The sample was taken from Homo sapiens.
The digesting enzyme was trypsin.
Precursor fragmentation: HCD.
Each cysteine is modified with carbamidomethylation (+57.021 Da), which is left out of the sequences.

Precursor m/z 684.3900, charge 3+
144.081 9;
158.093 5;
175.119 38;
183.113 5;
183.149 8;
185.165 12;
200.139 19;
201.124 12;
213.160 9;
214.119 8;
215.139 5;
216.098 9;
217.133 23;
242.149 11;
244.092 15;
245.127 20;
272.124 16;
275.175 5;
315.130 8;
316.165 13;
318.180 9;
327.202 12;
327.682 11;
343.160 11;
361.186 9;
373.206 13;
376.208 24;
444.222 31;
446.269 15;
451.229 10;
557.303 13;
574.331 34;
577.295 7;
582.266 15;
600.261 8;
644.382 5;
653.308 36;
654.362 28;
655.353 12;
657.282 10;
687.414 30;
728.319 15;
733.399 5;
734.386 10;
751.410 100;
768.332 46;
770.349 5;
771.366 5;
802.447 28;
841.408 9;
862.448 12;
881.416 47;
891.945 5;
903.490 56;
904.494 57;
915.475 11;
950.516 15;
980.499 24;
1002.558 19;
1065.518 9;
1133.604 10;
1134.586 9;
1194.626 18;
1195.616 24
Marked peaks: 175.119 = y1, 444.222 = y4, 557.303 = y5, 654.362 = y6, 327.682 = y6(2+), 751.410 = y7, 376.208 = y7(2+), 1194.626 = y11, 213.160 = b2, 327.202 = b3, 158.093 = y1-17, 733.399 = y7-18, 734.386 = y7-17, 862.448 = y8-17, 185.165 = a2, 316.165 = int. PFA, 318.180 = int. FLG, 361.186 = int. NVF, 577.295 = int. PPLGPD
ID: LVNVFLGIPFAQPPLGPDR picked at isotope +1, probability 90%
Modifications: none; Chemical formula: C98H152N24O24; Calculated monoisotopic mass: 2049.1411 Da; Matched intensity: 32%; Bonds covered: 8 of 18; Protein's organism: Homo sapiens; Order not shown by the fragments: L1-V2, V4-I8, P9-Q12, G16-D18